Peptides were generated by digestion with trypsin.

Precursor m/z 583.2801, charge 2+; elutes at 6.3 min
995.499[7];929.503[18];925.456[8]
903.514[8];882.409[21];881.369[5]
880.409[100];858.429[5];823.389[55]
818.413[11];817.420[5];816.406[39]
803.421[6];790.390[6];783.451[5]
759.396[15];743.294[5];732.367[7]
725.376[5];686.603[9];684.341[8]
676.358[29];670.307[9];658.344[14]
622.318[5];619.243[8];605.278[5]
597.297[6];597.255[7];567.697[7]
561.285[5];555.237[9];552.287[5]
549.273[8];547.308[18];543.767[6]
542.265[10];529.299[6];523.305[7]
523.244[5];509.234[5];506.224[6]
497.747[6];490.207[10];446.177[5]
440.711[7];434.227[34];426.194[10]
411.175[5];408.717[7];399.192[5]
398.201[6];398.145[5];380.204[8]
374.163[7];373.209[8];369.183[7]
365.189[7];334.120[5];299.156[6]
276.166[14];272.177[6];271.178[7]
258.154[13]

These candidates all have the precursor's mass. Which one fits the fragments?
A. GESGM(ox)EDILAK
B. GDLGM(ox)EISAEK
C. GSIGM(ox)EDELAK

The answer is B. Matched fragment ions of the b and y series: 0 for A, 7 for B and 1 for C.

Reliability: almost certain, 99%
Peak annotations:
434.227,y4
440.711,y8++
490.207,b5
529.299,y5-H2O
547.308,y5
619.243,b6
658.344,y6-H2O
676.358,y6
759.396,y7-CH4SO
823.389,y7
880.409,y8
929.503,y9-CH4SO